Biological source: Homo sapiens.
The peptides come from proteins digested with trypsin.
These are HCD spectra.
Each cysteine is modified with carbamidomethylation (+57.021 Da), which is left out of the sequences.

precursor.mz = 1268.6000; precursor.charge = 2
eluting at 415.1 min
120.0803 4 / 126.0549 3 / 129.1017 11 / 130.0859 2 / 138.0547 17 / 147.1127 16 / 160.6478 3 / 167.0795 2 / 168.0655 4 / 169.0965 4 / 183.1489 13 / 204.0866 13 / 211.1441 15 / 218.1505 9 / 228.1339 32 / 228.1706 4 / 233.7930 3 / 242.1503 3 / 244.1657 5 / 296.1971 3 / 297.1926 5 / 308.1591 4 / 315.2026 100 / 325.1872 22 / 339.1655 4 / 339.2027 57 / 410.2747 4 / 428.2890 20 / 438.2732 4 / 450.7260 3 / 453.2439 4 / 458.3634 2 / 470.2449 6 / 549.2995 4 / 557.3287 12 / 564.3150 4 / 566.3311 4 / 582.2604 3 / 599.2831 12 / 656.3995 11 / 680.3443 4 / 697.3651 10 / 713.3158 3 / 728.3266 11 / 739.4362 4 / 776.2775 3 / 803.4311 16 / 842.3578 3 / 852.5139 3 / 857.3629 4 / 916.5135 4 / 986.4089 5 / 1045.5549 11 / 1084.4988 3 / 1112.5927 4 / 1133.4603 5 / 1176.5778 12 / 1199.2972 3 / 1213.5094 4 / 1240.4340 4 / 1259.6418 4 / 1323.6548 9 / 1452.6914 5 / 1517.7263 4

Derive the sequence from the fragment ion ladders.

The precursor ion (m/z 1268.6000, charge 2+) has a neutral mass of 2535.185 Da.

The y series is read from the C-terminus and starts from water plus a proton (19.018):
y1 147.1127: +128.0949 = K
y2 218.1505: +71.0378 = A
y3 315.2026: +97.0521 = P
y4 428.2890: +113.0864 = L/I
y5 557.3287: +129.0397 = E
y6 656.3995: +99.0708 = V
y7 803.4311: +147.0316 = M(+15.99)
y8 916.5135: +113.0824 = L/I
y9 1045.5549: +129.0414 = E
y10 1176.5778: +131.0229 = M
y11 1323.6548: +147.0770 = F
y12 1452.6914: +129.0366 = E
From the final y ion to the whole peptide (MH+): 1083.50 = an unassigned stretch

b ions: N-terminus first, starting mass one proton (1.007):
b2 228.1339: +227.1266 = perhaps A + R, or L/I + N, or Q + V (order unknown)
b3 325.1872: +97.0533 = P
b4 438.2732: +113.0860 = L/I
b5 566.3311: +128.0579 = Q
b6 697.3651: +131.0340 = M
b? 1084.4988: +387.1337 = an unassigned stretch

Sequence with mass gaps: [227.1266 Da]PLQM[387.1337 Da]EFMELM[Oxidation]VELPAK. I and L are not distinguished.

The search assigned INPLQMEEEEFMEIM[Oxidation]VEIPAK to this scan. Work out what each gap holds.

The gap of 227.1266 is IN, calculated 227.127.
The gap of 387.1337 is EEE, calculated 387.128.
The whole peptide comes to 2535.195 Da, against 2535.185 measured.

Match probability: 99%
Assigned peaks: 147.1127 (y1), 218.1505 (y2), 315.2026 (y3), 428.2890 (y4), 557.3287 (y5), 656.3995 (y6), 803.4311 (y7), 916.5135 (y8), 1045.5549 (y9), 1176.5778 (y10), 1323.6548 (y11), 1452.6914 (y12), 228.1339 (b2), 325.1872 (b3), 438.2732 (b4), 566.3311 (b5), 697.3651 (b6), 1084.4988 (b9), 129.1017 (y1-H2O), 130.0859 (y1-NH3), 410.2747 (y4-H2O), 739.4362 (y7-CH4SO), 852.5139 (y8-CH4SO), 308.1591 (b3-NH3), 549.2995 (b5-NH3), 680.3443 (b6-NH3), 297.1926 (a3), 169.0965 (internal PA), 183.1489 (internal PL-CO), 211.1441 (internal PL), 242.1503 (internal LQ), 339.2027 (internal PLQ), 453.2439 (internal NPLQ), 470.2449 (internal PLQM), 599.2831 (internal PLQME), 728.3266 (internal PLQMEE), 120.0803 (F immonium)